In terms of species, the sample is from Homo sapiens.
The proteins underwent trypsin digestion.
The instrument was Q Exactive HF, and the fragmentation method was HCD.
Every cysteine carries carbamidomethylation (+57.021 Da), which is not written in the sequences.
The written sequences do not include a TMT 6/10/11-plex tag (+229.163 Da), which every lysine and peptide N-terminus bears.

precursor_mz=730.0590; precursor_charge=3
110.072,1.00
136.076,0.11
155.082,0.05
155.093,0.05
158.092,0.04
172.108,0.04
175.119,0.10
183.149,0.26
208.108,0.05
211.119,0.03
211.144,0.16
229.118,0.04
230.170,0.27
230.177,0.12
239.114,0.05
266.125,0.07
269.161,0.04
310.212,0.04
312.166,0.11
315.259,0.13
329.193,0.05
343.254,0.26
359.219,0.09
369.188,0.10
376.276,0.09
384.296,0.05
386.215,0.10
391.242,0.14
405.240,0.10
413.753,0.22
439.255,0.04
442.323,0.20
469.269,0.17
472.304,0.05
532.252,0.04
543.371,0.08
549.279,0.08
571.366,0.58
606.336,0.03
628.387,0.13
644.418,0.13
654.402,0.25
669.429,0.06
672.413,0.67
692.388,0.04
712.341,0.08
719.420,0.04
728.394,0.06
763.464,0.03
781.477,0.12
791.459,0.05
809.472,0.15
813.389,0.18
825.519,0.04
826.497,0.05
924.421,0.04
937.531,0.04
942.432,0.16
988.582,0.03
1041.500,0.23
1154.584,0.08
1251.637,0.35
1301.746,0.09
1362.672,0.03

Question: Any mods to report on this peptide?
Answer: No, there is none to report.

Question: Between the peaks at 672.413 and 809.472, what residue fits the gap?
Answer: Taking the difference yields 137.059, in agreement with histidine (H), residue mass 137.059.

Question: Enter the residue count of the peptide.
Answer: Residue count: 17.

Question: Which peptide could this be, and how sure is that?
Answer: IVETHQPIVETYYGPGR 0.99

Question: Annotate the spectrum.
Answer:
imm(H)	110.072
imm(Y)	136.076
int(GP)	155.082
y1-NH3	158.092
y1	175.119
int(PI-CO)	183.149
int(TH-CO)	211.119
int(PI)	211.144
int(VE)	229.118
tag ion	230.170
int(TH)	239.114
int(HQ)	266.125
int(PIV)	310.212
y3-NH3	312.166
a1	315.259
y3	329.193
b1	343.254
y4-NH3	369.188
y4	386.215
b5(2+)	405.240
int(PIVE)	439.255
b2	442.323
b6(2+)	469.269
y5-NH3	532.252
a3	543.371
y5	549.279
b3	571.366
a4	644.418
b4-H2O	654.402
b4	672.413
y6	712.341
a5	781.477
b5-H2O	791.459
b5	809.472
y7	813.389
y8-H2O	924.421
b6	937.531
y8	942.432
y9	1041.500
y10	1154.584
y11	1251.637
y12-NH3	1362.672